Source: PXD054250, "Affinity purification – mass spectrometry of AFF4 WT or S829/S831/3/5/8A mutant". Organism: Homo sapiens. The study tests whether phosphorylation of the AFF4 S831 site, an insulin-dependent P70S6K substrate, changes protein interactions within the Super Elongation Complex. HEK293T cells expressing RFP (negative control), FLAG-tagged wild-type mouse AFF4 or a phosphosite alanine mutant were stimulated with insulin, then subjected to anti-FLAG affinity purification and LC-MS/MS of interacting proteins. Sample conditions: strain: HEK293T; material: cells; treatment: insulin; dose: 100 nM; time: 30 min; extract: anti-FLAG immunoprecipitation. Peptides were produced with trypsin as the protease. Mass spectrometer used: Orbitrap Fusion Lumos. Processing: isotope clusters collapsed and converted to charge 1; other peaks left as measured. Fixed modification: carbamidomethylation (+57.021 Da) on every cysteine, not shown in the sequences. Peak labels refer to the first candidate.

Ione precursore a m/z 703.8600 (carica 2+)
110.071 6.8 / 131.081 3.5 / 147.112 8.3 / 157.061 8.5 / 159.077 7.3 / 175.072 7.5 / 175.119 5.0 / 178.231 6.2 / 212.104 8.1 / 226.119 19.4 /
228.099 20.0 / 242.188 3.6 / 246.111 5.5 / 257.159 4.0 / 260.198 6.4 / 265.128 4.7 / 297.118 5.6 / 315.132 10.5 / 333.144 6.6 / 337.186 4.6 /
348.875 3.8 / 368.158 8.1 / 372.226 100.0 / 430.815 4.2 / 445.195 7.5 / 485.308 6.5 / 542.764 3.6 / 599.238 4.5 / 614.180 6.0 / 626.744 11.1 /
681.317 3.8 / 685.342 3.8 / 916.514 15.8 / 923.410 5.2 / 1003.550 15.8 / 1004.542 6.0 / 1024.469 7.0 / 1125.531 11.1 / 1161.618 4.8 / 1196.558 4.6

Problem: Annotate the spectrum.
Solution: 147.112 [y1 +K], 372.226 [y3 +PQ], 485.308 [y4 +I], 916.514 [y9], 1003.550 [y10 +S], 1161.618 [y12 +SA], 175.072 [b2 +SS], 246.111 [b3 +A], 333.144 [b4 +S], 157.061 [b2-18], 228.099 [b3-18], 315.132 [b4-18], 131.081 [internal SA-28], 159.077 [internal SA], 226.119 [internal PQ]

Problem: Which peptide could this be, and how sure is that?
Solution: SSASASGSSVTIPQK
Chance of being right: 99%

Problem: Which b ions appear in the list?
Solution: b2, b3 and b4.

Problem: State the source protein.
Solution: AF4/FMR2 family member 4 (AFF4, Q9UHB7), residues 1074 to 1088.